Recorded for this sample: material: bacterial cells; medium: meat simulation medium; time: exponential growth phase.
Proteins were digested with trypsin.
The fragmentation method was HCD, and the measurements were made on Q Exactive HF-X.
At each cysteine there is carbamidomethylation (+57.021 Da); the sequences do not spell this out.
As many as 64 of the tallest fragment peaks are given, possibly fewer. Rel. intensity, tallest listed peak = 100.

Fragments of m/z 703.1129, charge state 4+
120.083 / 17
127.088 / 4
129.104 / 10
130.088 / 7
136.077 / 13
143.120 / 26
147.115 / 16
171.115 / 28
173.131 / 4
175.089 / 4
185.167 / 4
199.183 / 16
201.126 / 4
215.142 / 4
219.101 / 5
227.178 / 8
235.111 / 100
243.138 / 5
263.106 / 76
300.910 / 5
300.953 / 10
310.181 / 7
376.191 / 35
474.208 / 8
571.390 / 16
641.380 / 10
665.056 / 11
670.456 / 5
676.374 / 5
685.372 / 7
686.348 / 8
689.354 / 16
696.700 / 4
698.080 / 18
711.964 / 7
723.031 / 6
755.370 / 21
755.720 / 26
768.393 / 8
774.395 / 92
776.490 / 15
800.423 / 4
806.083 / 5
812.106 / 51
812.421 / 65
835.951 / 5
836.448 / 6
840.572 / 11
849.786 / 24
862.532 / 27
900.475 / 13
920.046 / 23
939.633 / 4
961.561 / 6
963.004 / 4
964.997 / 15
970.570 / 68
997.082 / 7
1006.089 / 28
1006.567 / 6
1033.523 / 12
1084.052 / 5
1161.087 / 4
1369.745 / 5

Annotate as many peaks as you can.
[(147.115, "y1"), (310.181, "y2"), (676.374, "y11²⁺"), (835.951, "y14²⁺"), (900.475, "y15²⁺"), (964.997, "y16²⁺"), (1033.523, "y17²⁺"), (689.354, "y17³⁺"), (1084.052, "y18²⁺"), (723.031, "y18³⁺"), (1161.087, "y20²⁺"), (774.395, "y20³⁺"), (849.786, "y22³⁺"), (263.106, "b2"), (376.191, "b3"), (129.104, "y1-H2O"), (130.088, "y1-NH3"), (963.004, "b17-NH3²⁺"), (235.111, "a2"), (143.120, "LG-CO internal"), (171.115, "LG internal"), (199.183, "LL-CO internal"), (215.142, "TL internal"), (227.178, "LL internal"), (243.138, "EI internal"), (120.083, "imm F"), (136.077, "imm Y"), (836.448, "y14²⁺ M+1")]

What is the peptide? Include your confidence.
DFLLGPTHEEAFTTLIRDEINSYK (very likely, 90%)